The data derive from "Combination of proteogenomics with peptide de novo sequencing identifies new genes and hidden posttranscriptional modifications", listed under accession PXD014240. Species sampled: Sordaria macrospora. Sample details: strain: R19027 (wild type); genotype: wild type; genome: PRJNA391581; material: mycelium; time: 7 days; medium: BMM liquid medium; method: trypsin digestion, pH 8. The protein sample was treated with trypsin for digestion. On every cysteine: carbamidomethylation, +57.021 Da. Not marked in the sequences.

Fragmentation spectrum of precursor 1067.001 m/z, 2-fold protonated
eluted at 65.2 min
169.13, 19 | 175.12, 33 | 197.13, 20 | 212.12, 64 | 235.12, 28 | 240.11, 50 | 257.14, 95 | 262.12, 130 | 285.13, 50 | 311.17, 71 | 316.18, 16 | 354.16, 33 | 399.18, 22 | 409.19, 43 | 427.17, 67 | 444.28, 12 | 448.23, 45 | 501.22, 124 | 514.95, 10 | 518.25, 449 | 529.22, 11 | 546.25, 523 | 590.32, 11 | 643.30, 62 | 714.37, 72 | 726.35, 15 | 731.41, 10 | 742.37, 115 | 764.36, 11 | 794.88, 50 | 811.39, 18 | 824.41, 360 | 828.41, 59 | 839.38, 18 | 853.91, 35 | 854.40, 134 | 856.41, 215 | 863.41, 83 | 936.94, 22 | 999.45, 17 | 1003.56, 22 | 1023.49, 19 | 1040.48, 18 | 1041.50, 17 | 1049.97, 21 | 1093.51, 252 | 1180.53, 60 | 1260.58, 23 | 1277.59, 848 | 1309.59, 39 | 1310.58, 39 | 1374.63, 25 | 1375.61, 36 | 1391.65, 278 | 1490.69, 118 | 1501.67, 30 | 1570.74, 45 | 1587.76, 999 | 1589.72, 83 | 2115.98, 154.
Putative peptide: FNFHPVNPSPGDFSAAWSR
Conf.: confident, 99%
Mods: none
Chemical formula: C99H133N27O27
Monoisotopic mass: 2131.9864 Da
Explained intensity: 84%
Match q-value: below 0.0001
Precursor neutral mass: 2131.987 Da
Order not fixed by the main ion series: F1-N2, P10-D12, F13-A16, W17-S18
Matched peaks: y15+ (1587.76); y12+ (1277.59); b4+ (546.25); a4+ (518.25); y7+ (824.41); y13+ (1391.65); y10+ (1093.51); b7+ (856.41); y16-NH3++ (854.40); b2+ (262.12); y14+ (1490.69); b6+ (742.37); int FH-CO (257.14); a6+ (714.37); int PVN (311.17); b5+ (643.30); y11+ (1180.53); a7+ (828.41); int FH (285.13); y3+ (448.23); y15-NH3+ (1570.74); b3+ (409.19); b12+ 13C (1310.58); b12+ (1309.59); y16-H2O++ (853.91); y1+ (175.12); int HP (235.12); y12-NH3+ (1260.58); int NFH (399.18); int PV (197.13); int PV-CO (169.13); b7-NH3+ (839.38); b4-NH3+ (529.22)